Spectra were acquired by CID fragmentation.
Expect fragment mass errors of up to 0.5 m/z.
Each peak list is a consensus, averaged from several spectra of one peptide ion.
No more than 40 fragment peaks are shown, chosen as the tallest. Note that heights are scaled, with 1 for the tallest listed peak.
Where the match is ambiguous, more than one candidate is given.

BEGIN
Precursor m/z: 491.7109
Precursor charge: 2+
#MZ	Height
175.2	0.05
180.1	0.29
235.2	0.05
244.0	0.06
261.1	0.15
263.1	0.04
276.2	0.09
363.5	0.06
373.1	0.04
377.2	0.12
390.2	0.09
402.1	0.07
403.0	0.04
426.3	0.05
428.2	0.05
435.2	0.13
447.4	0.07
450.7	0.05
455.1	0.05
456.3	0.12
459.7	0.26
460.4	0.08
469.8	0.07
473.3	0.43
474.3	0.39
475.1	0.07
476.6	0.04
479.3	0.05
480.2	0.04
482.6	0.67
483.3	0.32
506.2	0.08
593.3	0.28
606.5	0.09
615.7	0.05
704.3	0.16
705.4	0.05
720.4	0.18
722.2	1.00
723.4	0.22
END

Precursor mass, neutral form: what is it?
Neutral mass = 2 × (m/z − 1.00728) = 981.407 Da.

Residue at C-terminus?
Arginine, written R.

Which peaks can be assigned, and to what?
175.2 y1; 261.1 b2; 377.2 y3; 390.2 b3; 435.2 y7++; 482.6 p-H2O++; 506.2 y4; 593.3 y5; 704.3 y6-H2O; 705.4 y6-H2O isotope; 722.2 y6

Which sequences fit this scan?
LM[Oxidation]ESESDR (prob. 99%)

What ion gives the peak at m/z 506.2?
The signal at m/z 506.2 is annotated y4: the last 4 residues (ESDR), charge 1+.

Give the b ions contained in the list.
b2 and b3.

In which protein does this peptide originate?
Ribosome biogenesis protein bms1 (bms1, O94653), residues 570 to 577.

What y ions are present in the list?
y1, y3, y4, y5, y6 and y7.